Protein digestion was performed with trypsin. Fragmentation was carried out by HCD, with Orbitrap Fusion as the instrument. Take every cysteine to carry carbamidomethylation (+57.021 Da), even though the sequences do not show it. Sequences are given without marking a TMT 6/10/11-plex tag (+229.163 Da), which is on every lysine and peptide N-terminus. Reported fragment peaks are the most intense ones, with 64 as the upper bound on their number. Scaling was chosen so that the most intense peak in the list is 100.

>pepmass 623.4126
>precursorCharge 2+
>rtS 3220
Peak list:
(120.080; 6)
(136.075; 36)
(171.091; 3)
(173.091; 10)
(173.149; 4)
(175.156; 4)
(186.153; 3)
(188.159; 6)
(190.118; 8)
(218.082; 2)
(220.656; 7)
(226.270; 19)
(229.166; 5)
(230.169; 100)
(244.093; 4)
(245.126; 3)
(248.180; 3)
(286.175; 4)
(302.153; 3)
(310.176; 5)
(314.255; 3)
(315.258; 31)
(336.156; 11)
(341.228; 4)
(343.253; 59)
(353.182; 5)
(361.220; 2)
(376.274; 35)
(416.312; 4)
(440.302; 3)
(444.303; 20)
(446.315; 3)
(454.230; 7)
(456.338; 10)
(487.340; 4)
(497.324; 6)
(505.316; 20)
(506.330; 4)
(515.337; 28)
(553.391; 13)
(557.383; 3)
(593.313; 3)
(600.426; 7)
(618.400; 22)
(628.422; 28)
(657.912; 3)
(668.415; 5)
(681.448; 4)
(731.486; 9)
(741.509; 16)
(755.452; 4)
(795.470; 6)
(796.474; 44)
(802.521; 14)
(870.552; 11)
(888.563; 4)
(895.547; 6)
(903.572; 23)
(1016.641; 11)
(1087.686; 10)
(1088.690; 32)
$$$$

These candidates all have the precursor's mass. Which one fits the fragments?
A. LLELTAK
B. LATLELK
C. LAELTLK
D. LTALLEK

D.

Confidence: confident, 99%
Peak labels:
173.091: internal TA
230.169: cleaved tag
286.175: internal TAL
315.258: a1
343.253: b1
376.274: y1
416.312: a2
444.303: b2
487.340: a3
497.324: b3-18
505.316: y2
515.337: b3
600.426: a4
618.400: y3
628.422: b4
731.486: y4
741.509: b5
802.521: y5
870.552: b6
903.572: y6